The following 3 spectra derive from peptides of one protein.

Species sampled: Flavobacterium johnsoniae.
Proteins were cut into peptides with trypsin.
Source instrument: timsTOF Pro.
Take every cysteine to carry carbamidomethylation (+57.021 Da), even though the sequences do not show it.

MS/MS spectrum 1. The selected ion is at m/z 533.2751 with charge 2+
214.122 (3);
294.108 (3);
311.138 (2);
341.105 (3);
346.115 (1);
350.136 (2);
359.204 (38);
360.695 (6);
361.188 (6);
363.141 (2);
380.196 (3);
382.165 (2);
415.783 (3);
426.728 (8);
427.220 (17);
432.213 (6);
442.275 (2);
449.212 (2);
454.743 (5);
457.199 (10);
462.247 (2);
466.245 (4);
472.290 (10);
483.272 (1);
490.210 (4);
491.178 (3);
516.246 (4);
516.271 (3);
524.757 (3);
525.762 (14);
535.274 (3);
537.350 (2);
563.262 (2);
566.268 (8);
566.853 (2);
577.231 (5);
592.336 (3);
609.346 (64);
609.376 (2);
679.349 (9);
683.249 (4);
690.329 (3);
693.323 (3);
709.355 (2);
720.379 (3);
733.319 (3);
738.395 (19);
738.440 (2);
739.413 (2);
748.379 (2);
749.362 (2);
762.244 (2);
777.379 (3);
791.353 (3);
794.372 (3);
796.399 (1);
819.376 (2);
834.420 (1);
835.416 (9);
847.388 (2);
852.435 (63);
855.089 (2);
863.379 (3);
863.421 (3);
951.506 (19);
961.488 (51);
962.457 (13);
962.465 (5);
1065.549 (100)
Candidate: NVNEHISPR (confidence 99%)
Peak assignments: 1065.55: precursor+, 609.35: y5+, 852.44: y7+, 359.20: y3+, 738.40: y6+, 951.51: y8+, 472.29: y4+, 457.20: b4+, 835.42: y7-NH3+, 426.73: y7++, 360.70: y6-H2O++, 361.19: y6-NH3++, 577.23: b5-NH3+, 524.76: precursor-NH3++, 794.37: b7+, 380.20: internal EHI, 690.33: b6-NH3+, 720.38: y6-H2O+, 214.12: b2+, 311.14: b3-NH3+, 834.42: y7-H2O+

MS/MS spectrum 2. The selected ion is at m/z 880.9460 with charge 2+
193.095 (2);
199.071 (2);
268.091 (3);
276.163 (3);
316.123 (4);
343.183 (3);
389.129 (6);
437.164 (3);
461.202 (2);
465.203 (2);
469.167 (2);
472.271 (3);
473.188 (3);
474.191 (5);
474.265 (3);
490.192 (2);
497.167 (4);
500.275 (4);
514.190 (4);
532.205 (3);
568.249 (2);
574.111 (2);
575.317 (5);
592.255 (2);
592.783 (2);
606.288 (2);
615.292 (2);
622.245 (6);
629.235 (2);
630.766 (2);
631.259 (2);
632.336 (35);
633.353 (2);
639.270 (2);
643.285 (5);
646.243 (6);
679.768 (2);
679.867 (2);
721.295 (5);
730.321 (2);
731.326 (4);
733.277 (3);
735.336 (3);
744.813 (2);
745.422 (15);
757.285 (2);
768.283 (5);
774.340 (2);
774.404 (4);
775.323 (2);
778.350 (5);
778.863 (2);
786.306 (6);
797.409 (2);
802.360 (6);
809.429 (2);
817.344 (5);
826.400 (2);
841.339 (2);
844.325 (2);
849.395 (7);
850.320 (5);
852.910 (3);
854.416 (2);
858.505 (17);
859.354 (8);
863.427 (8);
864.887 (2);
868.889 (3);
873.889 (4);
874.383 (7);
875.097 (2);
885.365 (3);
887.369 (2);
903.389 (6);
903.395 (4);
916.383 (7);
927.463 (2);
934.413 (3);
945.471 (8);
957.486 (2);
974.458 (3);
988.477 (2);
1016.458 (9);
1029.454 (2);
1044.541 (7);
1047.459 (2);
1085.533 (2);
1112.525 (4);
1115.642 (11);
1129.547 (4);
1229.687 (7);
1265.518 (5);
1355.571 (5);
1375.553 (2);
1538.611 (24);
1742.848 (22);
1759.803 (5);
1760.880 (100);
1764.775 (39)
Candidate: GSGNSENGTVLLGTGLER (confidence 99%)
Peak assignments: 1760.88: precursor+, 632.34: y6+, 858.51: y8+, 745.42: y7+, 1115.64: y11+, 1016.46: b11+, 1229.69: y12+, 646.24: b7+, 903.39: b10+, 786.31: b9-H2O+, 575.32: y5+, 514.19: b6-H2O+, 316.12: b4+, 1129.55: b12+, 1112.53: b12-NH3+, 532.21: b6+, 885.37: b10-H2O+, 474.27: y4+, 679.87: y13++

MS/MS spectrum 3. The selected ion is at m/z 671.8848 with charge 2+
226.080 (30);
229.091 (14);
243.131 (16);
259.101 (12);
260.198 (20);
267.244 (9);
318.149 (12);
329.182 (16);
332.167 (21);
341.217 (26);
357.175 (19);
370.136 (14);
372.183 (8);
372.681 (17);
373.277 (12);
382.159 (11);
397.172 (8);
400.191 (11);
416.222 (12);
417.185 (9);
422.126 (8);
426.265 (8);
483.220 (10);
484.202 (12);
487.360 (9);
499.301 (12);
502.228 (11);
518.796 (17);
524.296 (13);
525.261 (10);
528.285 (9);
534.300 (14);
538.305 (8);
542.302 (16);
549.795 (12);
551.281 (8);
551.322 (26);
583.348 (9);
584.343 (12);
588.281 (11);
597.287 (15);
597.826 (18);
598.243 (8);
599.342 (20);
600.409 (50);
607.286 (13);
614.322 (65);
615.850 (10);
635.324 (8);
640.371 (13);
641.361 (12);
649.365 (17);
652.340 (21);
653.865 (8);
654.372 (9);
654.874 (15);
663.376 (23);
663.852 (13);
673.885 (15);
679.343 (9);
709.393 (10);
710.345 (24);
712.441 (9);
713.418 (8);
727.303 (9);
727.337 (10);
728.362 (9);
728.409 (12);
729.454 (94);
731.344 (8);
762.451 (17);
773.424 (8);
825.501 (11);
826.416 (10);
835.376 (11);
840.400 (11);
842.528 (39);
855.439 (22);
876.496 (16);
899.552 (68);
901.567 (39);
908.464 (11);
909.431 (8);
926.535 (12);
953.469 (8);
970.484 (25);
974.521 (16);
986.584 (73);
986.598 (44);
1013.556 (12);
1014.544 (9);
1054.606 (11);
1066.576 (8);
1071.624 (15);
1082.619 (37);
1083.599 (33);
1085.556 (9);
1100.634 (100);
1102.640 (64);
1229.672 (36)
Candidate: IENSGIENILIK (confidence 99%)
Peak assignments: 1100.63: y10+, 729.45: y6+, 986.58: y9+, 899.55: y8+, 614.32: b6+, 600.41: y5+, 842.53: y7+, 1082.62: y10-H2O+, 1229.67: y11+, 1083.60: y10-NH3+, 341.22: internal NIL, 970.48: b9+, 663.38: precursor-NH3++, 260.20: y2+, 357.18: b3+, 243.13: b2+, 542.30: y10-NH3++, 329.18: a3+, 597.29: b6-NH3+, 484.20: b5-NH3+, 373.28: y3+, 259.10: internal NSG, 825.50: y7-NH3+, 483.22: b5-H2O+, 953.47: b9-NH3+

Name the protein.
DUF6298 domain-containing protein (Fjoh_4090, A5FCG5).

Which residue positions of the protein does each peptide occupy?
GSGNSENGTVLLGTGLER (149-166), IENSGIENILIK (289-300), NVNEHISPR (496-504).

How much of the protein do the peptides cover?
Coverage = 39/1061 residues = 4%.